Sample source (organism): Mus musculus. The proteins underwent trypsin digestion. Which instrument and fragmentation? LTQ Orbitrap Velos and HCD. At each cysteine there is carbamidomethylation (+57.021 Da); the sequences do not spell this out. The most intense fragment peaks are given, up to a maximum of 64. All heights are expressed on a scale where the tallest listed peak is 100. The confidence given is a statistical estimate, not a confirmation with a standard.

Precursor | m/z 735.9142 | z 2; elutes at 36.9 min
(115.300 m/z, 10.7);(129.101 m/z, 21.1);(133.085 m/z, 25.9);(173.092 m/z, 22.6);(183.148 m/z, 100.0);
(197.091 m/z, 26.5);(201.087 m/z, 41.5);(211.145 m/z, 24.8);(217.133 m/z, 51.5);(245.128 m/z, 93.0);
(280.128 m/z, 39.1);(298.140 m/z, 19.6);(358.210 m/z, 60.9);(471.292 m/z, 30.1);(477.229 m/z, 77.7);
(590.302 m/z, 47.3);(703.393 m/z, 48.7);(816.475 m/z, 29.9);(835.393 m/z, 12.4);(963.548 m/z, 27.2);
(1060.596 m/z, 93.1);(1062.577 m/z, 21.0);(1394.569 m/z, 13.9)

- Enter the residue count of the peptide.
  Its length is 14 residues.

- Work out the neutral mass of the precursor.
  It is 1469.814 Da, since (m/z − 1.00728) × 2 gives that value.

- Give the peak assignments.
    129.101 y(1)-H2O
  173.092 a(2)
  183.148 int(PL-CO)
  201.087 b(2)
  211.145 int(PL)
  217.133 int(PF-CO)
  245.128 int(PF)
  280.128 b(3)-H2O
  298.140 b(3)
  358.210 int(LPF)
  471.292 int(LPFI)
  477.229 y(5)
  590.302 y(6)
  703.393 y(7)
  816.475 y(8)
  963.548 y(9)
  1060.596 y(10)

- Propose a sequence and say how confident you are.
  EAPLPFILLGGSEK (firm, 99%)

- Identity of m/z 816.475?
  At m/z 816.475 the ion is y(8), which denotes the last 8 residues (ILLGGSEK), charge 1+.

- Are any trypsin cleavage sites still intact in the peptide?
  Zero missed sites.